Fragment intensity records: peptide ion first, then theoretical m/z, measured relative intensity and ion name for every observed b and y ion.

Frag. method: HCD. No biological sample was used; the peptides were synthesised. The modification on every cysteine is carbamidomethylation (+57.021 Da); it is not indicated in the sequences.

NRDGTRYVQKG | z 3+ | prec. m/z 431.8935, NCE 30
204.134 / 140 <y2>
271.151 / 20 <b2>
332.193 / 10 <y3>
350.678 / 200 <b6(2+)>
386.178 / 120 <b3>
431.261 / 20 <y4>
454.751 / 60 <y8(2+)>
481.744 / 699 <b8(2+)>
512.265 / 20 <y9(2+)>
545.773 / 999 <b9(2+)>
594.325 / 20 <y5>
609.821 / 40 <b10(2+)>

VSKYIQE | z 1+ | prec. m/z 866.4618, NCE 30
187.108 / 30 <b2>
276.119 / 190 <y2>
315.203 / 340 <b3>
389.203 / 80 <y3>
478.266 / 999 <b4>
552.266 / 80 <y4>
591.350 / 509 <b5>
680.361 / 140 <y5>
719.409 / 140 <b6>
767.393 / 80 <y6>

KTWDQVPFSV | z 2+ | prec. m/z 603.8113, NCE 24
118.086 / 140 <y1>
205.118 / 519 <y2>
352.187 / 40 <y3>
379.695 / 60 <b6(2+)>
428.222 / 130 <b7(2+)>
449.239 / 719 <y4>
531.256 / 70 <b4>
545.272 / 130 <b9(2+)>
548.308 / 100 <y5>
758.383 / 999 <b6>
1002.504 / 470 <b8>
1089.536 / 170 <b9>

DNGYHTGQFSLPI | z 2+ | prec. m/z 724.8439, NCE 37
132.102 / 20 <y1>
229.155 / 999 <y2>
230.077 / 20 <b2>
287.099 / 20 <b3>
342.239 / 20 <y3>
587.221 / 100 <b5>
688.269 / 70 <b6>
745.290 / 30 <b7>
873.349 / 100 <b8>
1020.417 / 50 <b9>
1107.449 / 50 <b10>

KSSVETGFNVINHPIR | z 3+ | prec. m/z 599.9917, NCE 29
175.119 / 180 <y1>
216.134 / 100 <b2>
261.661 / 110 <y4(2+)>
288.203 / 20 <y2>
303.166 / 30 <b3>
318.682 / 110 <y5(2+)>
375.224 / 140 <y6(2+)>
385.256 / 759 <y3>
402.235 / 50 <b4>
418.711 / 20 <b8(2+)>
424.759 / 90 <y7(2+)>
475.733 / 120 <b9(2+)>
481.780 / 90 <y8(2+)>
522.315 / 509 <y4>
525.267 / 110 <b10(2+)>
531.277 / 80 <b5>
555.314 / 50 <y9(2+)>
581.809 / 20 <b11(2+)>
583.825 / 130 <y10(2+)>
632.325 / 80 <b6>
634.349 / 200 <y11(2+)>
636.358 / 999 <y5>
689.346 / 210 <b7>
698.870 / 220 <y12(2+)>
707.360 / 80 <b13(2+)>
748.404 / 110 <y13(2+)>
749.442 / 749 <y6>
755.886 / 20 <b14(2+)>
812.428 / 30 <b15(2+)>
835.436 / 420 <y15(2+)>
836.415 / 340 <b8>
848.510 / 160 <y7>
950.458 / 410 <b9>
962.553 / 170 <y8>
1049.526 / 280 <b10>
1109.621 / 30 <y9>
1162.610 / 40 <b11>
1166.643 / 100 <y10>
1267.691 / 70 <y11>
1276.653 / 60 <b12>
1396.733 / 30 <y12>

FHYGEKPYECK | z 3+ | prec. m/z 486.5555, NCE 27
147.113 / 40 <y1>
285.135 / 629 <b2>
307.143 / 170 <y2>
348.655 / 420 <y5(2+)>
381.682 / 10 <b6(2+)>
412.702 / 40 <y6(2+)>
430.208 / 30 <b7(2+)>
436.186 / 60 <y3>
448.198 / 130 <b3>
477.223 / 20 <y7(2+)>
505.219 / 30 <b4>
505.734 / 210 <y8(2+)>
576.261 / 30 <b9(2+)>
587.266 / 999 <y9(2+)>
599.249 / 130 <y4>
634.262 / 130 <b5>
655.795 / 150 <y10(2+)>
696.302 / 450 <y5>
762.357 / 50 <b6>
824.397 / 30 <y6>
1010.461 / 40 <y8>

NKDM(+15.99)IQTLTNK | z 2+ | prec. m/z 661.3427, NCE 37
147.113 / 591 <y1>
243.145 / 478 <b2>
261.156 / 985 <y2>
358.172 / 380 <b3>
362.203 / 999 <y3>
475.287 / 408 <y4>
505.208 / 239 <b4>
576.335 / 506 <y5>
604.321 / 183 <y10(2+)>
618.292 / 197 <b5>
704.394 / 422 <y6>
746.350 / 84 <b6>
817.478 / 253 <y7>
847.398 / 169 <b7>
960.482 / 70 <b8>
964.513 / 183 <y8>
1061.530 / 84 <b9>
1079.540 / 310 <y9>

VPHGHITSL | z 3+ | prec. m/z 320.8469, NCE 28
110.071 / 130 <imm(H)>
132.102 / 470 <y1>
197.128 / 200 <b2>
219.134 / 130 <y2>
264.638 / 320 <b5(2+)>
321.180 / 140 <b6(2+)>
334.187 / 110 <b3>
371.703 / 150 <b7(2+)>
391.209 / 90 <b4>
415.219 / 40 <b8(2+)>
528.268 / 999 <b5>
627.346 / 20 <y6>
641.352 / 90 <b6>

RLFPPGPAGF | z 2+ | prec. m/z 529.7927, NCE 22
166.086 / 220 <y1>
223.108 / 340 <y2>
270.192 / 80 <b2>
334.698 / 30 <b6(2+)>
383.224 / 230 <b7(2+)>
391.198 / 180 <y4>
417.261 / 999 <b3>
418.742 / 380 <b8(2+)>
447.253 / 380 <b9(2+)>
448.219 / 20 <y5>
514.314 / 110 <b4>
545.272 / 120 <y6>
611.366 / 20 <b5>
642.325 / 949 <y7>
668.388 / 490 <b6>
789.393 / 50 <y8>
836.478 / 430 <b8>
893.499 / 280 <b9>

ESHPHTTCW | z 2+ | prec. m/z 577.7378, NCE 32
205.097 / 589 <y1>
217.082 / 50 <b2>
345.154 / 30 <b6(2+)>
354.141 / 410 <b3>
365.128 / 999 <y2>
395.678 / 60 <b7(2+)>
451.194 / 40 <b4>
466.175 / 80 <y3>
469.701 / 110 <y7(2+)>
475.693 / 120 <b8(2+)>
513.217 / 70 <y8(2+)>
567.223 / 60 <y4>
588.253 / 290 <b5>
689.300 / 170 <b6>
704.282 / 160 <y5>
790.348 / 190 <b7>
801.335 / 649 <y6>
938.394 / 40 <y7>
950.378 / 230 <b8>
1025.426 / 20 <y8>

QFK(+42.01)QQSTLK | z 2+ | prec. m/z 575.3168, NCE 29
147.113 / 869 <y1>
276.134 / 559 <b2>
437.753 / 170 <y7(2+)>
511.287 / 120 <y8(2+)>
874.499 / 999 <y7>
1003.521 / 90 <b8>
1021.568 / 210 <y8>

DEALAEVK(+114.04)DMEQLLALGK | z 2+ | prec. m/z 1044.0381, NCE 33
147.113 / 50 <y1>
204.134 / 320 <y2>
245.077 / 430 <b2>
316.114 / 999 <b3>
317.218 / 290 <y3>
388.255 / 370 <y4>
429.198 / 320 <b4>
500.235 / 200 <b5>
501.340 / 170 <y5>
614.424 / 110 <y6>
629.278 / 220 <b6>
680.369 / 50 <y11(2+)>
728.346 / 90 <b7>
729.903 / 60 <y12(2+)>
742.482 / 90 <y7>
793.872 / 30 <b13(2+)>
794.424 / 20 <y13(2+)>
829.943 / 50 <y14(2+)>
871.525 / 90 <y8>
886.485 / 30 <y15(2+)>
922.003 / 20 <y16(2+)>
970.484 / 30 <b8>
1002.565 / 120 <y9>
1085.511 / 20 <b9>
1117.592 / 310 <y10>
1345.594 / 20 <b11>
1359.730 / 330 <y11>
1458.798 / 170 <y12>
1586.737 / 20 <b13>
1587.841 / 160 <y13>
1658.878 / 140 <y14>

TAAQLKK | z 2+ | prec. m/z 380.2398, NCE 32
147.113 / 194 <y1>
173.092 / 597 <b2>
244.129 / 55 <b3>
275.208 / 319 <y2>
294.197 / 97 <y5(2+)>
329.716 / 125 <y6(2+)>
372.188 / 42 <b4>
388.292 / 291 <y3>
516.350 / 153 <y4>
587.388 / 999 <y5>
658.425 / 361 <y6>